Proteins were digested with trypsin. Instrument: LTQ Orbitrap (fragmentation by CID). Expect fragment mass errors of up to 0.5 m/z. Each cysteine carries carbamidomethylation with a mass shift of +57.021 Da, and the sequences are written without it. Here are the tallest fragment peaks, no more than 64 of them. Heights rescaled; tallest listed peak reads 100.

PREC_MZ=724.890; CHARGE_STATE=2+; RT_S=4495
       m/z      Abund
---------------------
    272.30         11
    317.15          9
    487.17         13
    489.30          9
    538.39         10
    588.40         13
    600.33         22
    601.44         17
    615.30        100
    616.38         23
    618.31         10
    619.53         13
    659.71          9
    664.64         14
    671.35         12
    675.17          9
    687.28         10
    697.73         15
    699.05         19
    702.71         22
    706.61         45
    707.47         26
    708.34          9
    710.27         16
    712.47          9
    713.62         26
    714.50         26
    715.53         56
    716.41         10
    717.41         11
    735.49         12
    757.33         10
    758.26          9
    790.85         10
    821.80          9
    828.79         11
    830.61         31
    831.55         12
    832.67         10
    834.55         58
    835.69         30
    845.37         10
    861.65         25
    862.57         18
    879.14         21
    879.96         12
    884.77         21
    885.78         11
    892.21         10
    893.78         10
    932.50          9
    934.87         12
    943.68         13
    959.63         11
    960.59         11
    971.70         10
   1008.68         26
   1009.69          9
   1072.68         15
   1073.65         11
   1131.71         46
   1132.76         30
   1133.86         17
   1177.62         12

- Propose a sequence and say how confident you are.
  VLEVFFVPMDPR
How sure: 0.90

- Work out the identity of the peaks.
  {"272.30": "y2", "615.30": "y5", "861.65": "y7", "1008.68": "y8", "588.40": "b5", "735.49": "b6", "834.55": "b7", "1177.62": "b10", "715.53": "parent-18^2+", "616.38": "y5 13C", "835.69": "b7 13C", "862.57": "y7 13C", "1009.69": "y8 13C"}

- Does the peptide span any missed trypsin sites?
  No, none.

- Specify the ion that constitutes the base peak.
  m/z 615.30 represents y5, namely the last 5 residues (PMDPR), charge 1+.

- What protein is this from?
  Ubiquitin carboxyl-terminal hydrolase 11 (Usp11, Q99K46), residues 443 to 454.

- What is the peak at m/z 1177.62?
  m/z: 1177.62 | Ion: b10 | Description: the first 10 residues (VLEVFFVPMD), charge 1+